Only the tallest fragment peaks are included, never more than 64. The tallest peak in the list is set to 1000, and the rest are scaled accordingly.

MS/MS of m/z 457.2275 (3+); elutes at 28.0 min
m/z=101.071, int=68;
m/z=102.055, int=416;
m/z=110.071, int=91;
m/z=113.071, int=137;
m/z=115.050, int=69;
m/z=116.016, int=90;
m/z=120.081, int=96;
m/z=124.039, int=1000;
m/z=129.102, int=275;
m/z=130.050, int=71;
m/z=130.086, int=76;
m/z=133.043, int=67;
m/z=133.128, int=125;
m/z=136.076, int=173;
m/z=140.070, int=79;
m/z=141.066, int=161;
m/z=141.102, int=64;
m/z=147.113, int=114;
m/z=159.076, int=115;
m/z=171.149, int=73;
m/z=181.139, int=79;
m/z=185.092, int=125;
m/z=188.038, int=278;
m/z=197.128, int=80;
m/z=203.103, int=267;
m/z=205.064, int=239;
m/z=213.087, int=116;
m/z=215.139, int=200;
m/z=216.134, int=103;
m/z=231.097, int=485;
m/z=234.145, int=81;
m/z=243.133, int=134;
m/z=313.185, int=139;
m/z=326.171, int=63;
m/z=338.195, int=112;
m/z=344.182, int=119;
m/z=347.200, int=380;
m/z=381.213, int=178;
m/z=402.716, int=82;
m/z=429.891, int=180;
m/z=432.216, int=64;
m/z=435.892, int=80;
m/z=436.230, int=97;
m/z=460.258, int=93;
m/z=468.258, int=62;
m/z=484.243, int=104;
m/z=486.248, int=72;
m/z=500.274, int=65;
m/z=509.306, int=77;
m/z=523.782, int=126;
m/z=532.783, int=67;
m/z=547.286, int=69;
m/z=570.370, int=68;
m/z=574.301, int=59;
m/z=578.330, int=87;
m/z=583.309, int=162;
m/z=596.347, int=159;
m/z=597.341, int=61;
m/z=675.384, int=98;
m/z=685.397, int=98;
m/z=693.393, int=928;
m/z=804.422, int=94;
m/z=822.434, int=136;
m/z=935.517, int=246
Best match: GM[Oxidation]TELEPSKFSK
Confidence in the match: 0.99
Modifications: oxidation on M2 | Share of listed intensity explained: 52% | Bond coverage: 9 of 11 | Species: Homo sapiens | Neutral mass: 1368.661 Da | Order taken from the database: G1-M2, P7-S8
Fragment matches:
m/z=101.071, int=68, annotation=?;
m/z=102.055, int=416, annotation=imm. E;
m/z=110.071, int=91, annotation=?;
m/z=113.071, int=137, annotation=?;
m/z=115.050, int=69, annotation=?;
m/z=116.016, int=90, annotation=?;
m/z=120.081, int=96, annotation=imm. F;
m/z=124.039, int=1000, annotation=?;
m/z=129.102, int=275, annotation=y1-H2O;
m/z=130.050, int=71, annotation=?;
m/z=130.086, int=76, annotation=y1-NH3;
m/z=133.043, int=67, annotation=?;
m/z=133.128, int=125, annotation=?;
m/z=136.076, int=173, annotation=?;
m/z=140.070, int=79, annotation=?;
m/z=141.066, int=161, annotation=b2-CH4SO;
m/z=141.102, int=64, annotation=?;
m/z=147.113, int=114, annotation=y1;
m/z=159.076, int=115, annotation=?;
m/z=171.149, int=73, annotation=?;
m/z=181.139, int=79, annotation=?;
m/z=185.092, int=125, annotation=?;
m/z=188.038, int=278, annotation=?;
m/z=197.128, int=80, annotation=?;
m/z=203.103, int=267, annotation=?;
m/z=205.064, int=239, annotation=b2;
m/z=213.087, int=116, annotation=?;
m/z=215.139, int=200, annotation=?;
m/z=216.134, int=103, annotation=y2-H2O;
m/z=231.097, int=485, annotation=?;
m/z=234.145, int=81, annotation=y2;
m/z=243.133, int=134, annotation=?;
m/z=313.185, int=139, annotation=int(PSK);
m/z=326.171, int=63, annotation=int(TEL-H2O);
m/z=338.195, int=112, annotation=y6-H2O^2;
m/z=344.182, int=119, annotation=int(TEL);
m/z=347.200, int=380, annotation=y6^2;
m/z=381.213, int=178, annotation=y3;
m/z=402.716, int=82, annotation=y7-H2O^2;
m/z=429.891, int=180, annotation=?;
m/z=432.216, int=64, annotation=?;
m/z=435.892, int=80, annotation=precursor-CH4SO^3;
m/z=436.230, int=97, annotation=precursor-CH4SO^3+i;
m/z=460.258, int=93, annotation=int(PSKF);
m/z=468.258, int=62, annotation=y8^2;
m/z=484.243, int=104, annotation=b5-CH4SO;
m/z=486.248, int=72, annotation=?;
m/z=500.274, int=65, annotation=?;
m/z=509.306, int=77, annotation=y4;
m/z=523.782, int=126, annotation=y9-H2O^2;
m/z=532.783, int=67, annotation=y9^2;
m/z=547.286, int=69, annotation=int(PSKFS);
m/z=570.370, int=68, annotation=?;
m/z=574.301, int=59, annotation=y10-H2O^2;
m/z=578.330, int=87, annotation=y5-H2O;
m/z=583.309, int=162, annotation=y10^2;
m/z=596.347, int=159, annotation=?;
m/z=597.341, int=61, annotation=?;
m/z=675.384, int=98, annotation=y6-H2O;
m/z=685.397, int=98, annotation=?;
m/z=693.393, int=928, annotation=y6;
m/z=804.422, int=94, annotation=y7-H2O;
m/z=822.434, int=136, annotation=y7;
m/z=935.517, int=246, annotation=y8

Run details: This sample is of Homo sapiens origin. Sample details: extract: diGly (K-epsilon-GG) ubiquitin remnant enrichment; method: triplex SILAC (light/medium/heavy), basic reversed-phase fractionation, Q Exactive; silac mix: light DMSO, medium lenalidomide 1 uM, heavy lenalidomide 10 uM; fraction: 4. The peptides come from proteins digested with trypsin. Fragmented by HCD.